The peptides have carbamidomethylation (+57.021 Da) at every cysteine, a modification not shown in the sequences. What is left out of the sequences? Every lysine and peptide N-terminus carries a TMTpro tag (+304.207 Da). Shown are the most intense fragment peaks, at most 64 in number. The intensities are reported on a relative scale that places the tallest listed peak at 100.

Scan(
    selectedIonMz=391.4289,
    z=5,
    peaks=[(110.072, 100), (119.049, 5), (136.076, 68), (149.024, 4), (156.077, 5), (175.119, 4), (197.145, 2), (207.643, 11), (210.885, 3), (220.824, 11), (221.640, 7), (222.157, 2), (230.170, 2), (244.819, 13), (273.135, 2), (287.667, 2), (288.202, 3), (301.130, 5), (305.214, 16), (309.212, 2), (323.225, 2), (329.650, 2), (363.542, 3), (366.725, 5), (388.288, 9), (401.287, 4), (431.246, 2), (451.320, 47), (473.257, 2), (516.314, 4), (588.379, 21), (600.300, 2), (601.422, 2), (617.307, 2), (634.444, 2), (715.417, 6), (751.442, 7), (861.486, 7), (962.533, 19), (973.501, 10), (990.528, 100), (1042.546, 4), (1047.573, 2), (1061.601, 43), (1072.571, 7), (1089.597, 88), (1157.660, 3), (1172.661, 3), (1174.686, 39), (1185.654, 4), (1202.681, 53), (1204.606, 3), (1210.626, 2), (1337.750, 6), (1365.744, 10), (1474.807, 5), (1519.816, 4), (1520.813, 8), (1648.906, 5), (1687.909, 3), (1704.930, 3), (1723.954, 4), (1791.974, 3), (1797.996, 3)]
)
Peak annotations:
- y1, 451.320
- y2, 588.379
- y3, 751.442
- b2++, 309.212
- b3++, 366.725
- b3+++, 244.819
- b4, 861.486
- b4++, 431.246
- b5, 990.528
- b6, 1089.597
- b7, 1202.681
- b8, 1365.744
- y9-H2O, 1474.807
- b3-NH3, 715.417
- b5-NH3, 973.501
- b6-NH3, 1072.571
- b7-NH3, 1185.654
- a5, 962.533
- a6, 1061.601
- a7, 1174.686
- a8, 1337.750
- int YH-CO, 273.135
- int YH, 301.130
- imm(H), 110.072
- imm(Y), 136.076
- tag ion, 305.214
Rank 1: RRDEEVIYHK - 0.99
Modifications: only the fixed ones | Formula: C74[13C]14H143N21[15N]4O24 | Calculated monoisotopic mass: 1952.1089 Da | Precursor error: -0.4 ppm | Backbone bonds with an ion: 8 of 9 | Order taken from the database: R1-R2

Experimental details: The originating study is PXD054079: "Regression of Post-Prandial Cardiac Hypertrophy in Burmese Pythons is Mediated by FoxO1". This one is from Python bivittatus. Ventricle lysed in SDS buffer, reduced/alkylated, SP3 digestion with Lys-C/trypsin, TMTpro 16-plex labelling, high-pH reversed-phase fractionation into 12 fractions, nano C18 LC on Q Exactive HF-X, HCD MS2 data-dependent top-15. The sample: material: heart ventricle tissue; mixed: pooled feeding timepoints (TMT multiplex). Protease used: trypsin. Mass spectrometer used: Q Exactive HF-X. Fragment m/z values are singly charged equivalents where a charge could be assigned, and as recorded otherwise.